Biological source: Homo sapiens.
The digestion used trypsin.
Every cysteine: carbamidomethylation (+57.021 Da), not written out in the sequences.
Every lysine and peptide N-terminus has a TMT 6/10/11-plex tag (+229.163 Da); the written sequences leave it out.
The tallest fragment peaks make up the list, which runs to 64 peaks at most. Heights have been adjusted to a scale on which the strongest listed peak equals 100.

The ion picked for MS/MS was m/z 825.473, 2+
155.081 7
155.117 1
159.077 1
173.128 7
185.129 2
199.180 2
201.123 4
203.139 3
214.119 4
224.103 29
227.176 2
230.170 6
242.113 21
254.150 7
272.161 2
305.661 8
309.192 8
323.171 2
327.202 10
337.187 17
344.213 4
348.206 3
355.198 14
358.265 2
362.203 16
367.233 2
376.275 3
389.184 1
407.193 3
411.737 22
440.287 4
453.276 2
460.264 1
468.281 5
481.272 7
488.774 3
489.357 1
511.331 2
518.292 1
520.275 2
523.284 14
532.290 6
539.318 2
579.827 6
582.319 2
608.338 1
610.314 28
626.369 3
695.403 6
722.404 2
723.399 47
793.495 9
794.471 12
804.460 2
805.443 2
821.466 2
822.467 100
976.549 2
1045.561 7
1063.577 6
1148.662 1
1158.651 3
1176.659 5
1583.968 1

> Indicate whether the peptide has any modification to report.
No.

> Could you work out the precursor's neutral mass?
Computed: 1648.931 Da. Method: (m/z − 1.00728) × 2.

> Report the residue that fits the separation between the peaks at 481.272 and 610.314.
The two peaks differ by 129.042; this matches glutamate (E), residue mass 129.043.

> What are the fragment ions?
- int PG, 155.081
- int AS, 159.077
- int SL-CO, 173.128
- y2-H2O, 185.129
- int LI-CO, 199.180
- int SL, 201.123
- y2, 203.139
- int PGS-H2O, 224.103
- int LI, 227.176
- whole tag, 230.170
- int PGS, 242.113
- int VPG, 254.150
- y3-H2O, 272.161
- b1, 344.213
- int PGSL, 355.198
- int IVPG, 367.233
- a2, 453.276
- int PGSLI, 468.281
- b2, 481.272
- b7^2, 488.774
- b8-H2O^2, 523.284
- b8^2, 532.290
- int PGSLIA, 539.318
- b9-H2O^2, 579.827
- a3, 582.319
- b3, 610.314
- a4, 695.403
- b4, 723.399
- a5, 794.471
- b5-H2O, 804.460
- b5-NH3, 805.443
- b5, 822.467
- b7, 976.549
- b8-H2O, 1045.561
- b8, 1063.577
- a9, 1148.662
- b9-H2O, 1158.651
- b9, 1176.659

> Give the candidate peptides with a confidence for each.
NHEIVPGSLIASIA
How sure: secure, 99%

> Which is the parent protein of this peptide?
Serine/threonine-protein kinase RIO2 (RIOK2, Q9BVS4), residues 29 to 42.

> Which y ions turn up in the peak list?
y2.

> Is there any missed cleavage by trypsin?
Zero.

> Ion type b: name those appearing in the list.
b1, b2, b3, b4, b5, b7, b8 and b9.